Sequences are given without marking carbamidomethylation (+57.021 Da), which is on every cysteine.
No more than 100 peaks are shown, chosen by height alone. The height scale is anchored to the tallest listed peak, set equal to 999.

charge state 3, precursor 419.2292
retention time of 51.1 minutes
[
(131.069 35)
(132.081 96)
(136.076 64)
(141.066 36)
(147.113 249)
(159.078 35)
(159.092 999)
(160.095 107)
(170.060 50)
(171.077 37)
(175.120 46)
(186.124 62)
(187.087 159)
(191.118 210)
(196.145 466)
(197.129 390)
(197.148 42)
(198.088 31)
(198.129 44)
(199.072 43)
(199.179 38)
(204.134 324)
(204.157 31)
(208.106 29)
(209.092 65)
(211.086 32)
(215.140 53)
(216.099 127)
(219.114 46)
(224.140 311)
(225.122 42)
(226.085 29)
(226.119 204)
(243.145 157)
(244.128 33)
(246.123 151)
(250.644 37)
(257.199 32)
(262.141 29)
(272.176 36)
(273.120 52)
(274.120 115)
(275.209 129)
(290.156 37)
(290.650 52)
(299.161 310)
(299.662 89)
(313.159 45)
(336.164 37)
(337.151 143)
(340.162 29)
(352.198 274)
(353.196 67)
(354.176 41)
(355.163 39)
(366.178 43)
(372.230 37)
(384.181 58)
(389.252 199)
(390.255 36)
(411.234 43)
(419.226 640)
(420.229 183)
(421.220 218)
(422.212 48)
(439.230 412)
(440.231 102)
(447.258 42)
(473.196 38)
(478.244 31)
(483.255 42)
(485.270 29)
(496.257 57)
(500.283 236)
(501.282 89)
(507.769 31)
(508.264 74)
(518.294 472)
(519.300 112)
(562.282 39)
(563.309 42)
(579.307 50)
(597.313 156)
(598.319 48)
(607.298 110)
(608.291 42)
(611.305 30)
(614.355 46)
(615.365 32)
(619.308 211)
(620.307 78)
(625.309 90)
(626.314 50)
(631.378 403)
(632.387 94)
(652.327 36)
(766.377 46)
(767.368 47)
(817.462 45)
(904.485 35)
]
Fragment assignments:
y1 +K 147.113
y2 +K 275.209
y3 +N 389.252
y4 +E 518.294
y5 +I 631.378
y6 +W 817.462
y8 2+ +QS[-18.0106] 507.769
b4 439.230
b5 +W 625.309
y2-H2O 257.199
y4-H2O 500.283
y4-H2O 2+ 250.644
y5-NH3 614.355
b2-H2O 224.140
b2-NH3 225.122
b3-H2O 352.198
b4-H2O 421.220
b5-H2O 607.298
a4 411.234
a5 597.313
internal QS[-18.0106] 198.088
internal NK 243.145
internal IENK 485.270
imm(W) 159.092
imm(W) isotope 160.095
y3 isotope 390.255
b4 isotope 440.231
y4-H2O isotope 501.282
y4 isotope 519.300
a5 isotope 598.319
b5 isotope 626.314
y5 isotope 632.387
Peptide call: QIQS[-18.0106]WIENKK [moderate]

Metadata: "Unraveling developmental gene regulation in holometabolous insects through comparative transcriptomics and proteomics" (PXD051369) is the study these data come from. The biological source of the sample is Bombyx mori. Experimental condition: material: whole animal; time: egg, freshly laid (white); stage: egg. Proteins were digested with trypsin. Instrument: Orbitrap Exploris 480, HCD.